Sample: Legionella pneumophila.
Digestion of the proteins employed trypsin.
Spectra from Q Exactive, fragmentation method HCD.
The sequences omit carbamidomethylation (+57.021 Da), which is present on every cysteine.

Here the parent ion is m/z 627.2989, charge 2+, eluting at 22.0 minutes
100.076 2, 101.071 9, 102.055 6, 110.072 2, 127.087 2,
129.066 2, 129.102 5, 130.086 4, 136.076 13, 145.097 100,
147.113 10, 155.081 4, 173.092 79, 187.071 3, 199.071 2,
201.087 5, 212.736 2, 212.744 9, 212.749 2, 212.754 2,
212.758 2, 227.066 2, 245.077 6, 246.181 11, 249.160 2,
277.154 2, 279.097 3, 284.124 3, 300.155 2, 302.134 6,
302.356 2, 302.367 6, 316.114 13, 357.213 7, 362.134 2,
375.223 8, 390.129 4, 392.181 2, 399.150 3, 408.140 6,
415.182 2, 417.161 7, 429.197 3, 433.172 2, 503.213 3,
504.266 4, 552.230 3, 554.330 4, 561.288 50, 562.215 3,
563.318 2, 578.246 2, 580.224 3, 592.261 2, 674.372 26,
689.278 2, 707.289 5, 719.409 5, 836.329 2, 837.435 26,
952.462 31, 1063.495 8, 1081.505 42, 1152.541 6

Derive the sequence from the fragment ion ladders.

Converting the precursor at m/z 627.2989 (2+) to neutral mass gives 1252.583 Da.

y-ion ladder, read starting at the C-terminus, from H2O plus a proton (19.018):
y1 147.113: +128.095 = K
y2 246.181: +99.068 = V
y3 375.223: +129.042 = E
y4 504.266: +129.043 = E
y5 561.288: +57.022 = G
y6 674.372: +113.084 = L/I
y7 837.435: +163.063 = Y
y8 952.462: +115.027 = D
y9 1081.505: +129.043 = E
y10 1152.541: +71.036 = A
What remains between the final y ion and the whole peptide (MH+)? 101.05 = T

b-ion series, N-terminus onward, starting at 1.007 (a proton):
b2 173.092: +172.085 = a gap (could be A + T, in either order)
b3 302.134: +129.042 = E
b4 417.161: +115.027 = D
b5 580.224: +163.063 = Y

matched_peptide = TAEDYLGEEVK; calculated_mass = 1252.582 Da. The mass differences alone cannot distinguish L from I.

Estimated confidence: 99%
Interpreted peaks: y1 +K (147.113), y2 +V (246.181), y3 +E (375.223), y4 +E (504.266), y5 +G (561.288), y6 +L (674.372), y7 +Y (837.435), y8 +D (952.462), y9 +E (1081.505), y10 +A (1152.541), b2 +TA (173.092), b3 +E (302.134), b4 +D (417.161), b5 +Y (580.224), y1-H2O (129.102), y1-NH3 (130.086), y3-H2O (357.213), y9-H2O (1063.495), b2-H2O (155.081), b3-H2O (284.124), b4-H2O (399.150), b5-H2O (562.215), a2 (145.097), a5 (552.230), internal GE (187.071), internal AE (201.087), internal ED-H2O (227.066), internal ED (245.077), internal YL-CO (249.160), internal YL (277.154), internal DY (279.097), internal LGE (300.155), internal AED (316.114), internal EDY-H2O (390.129), internal DYL (392.181), internal EDY (408.140), internal GEEV (415.182), internal LGEE (429.197), imm E (102.055), imm Y (136.076)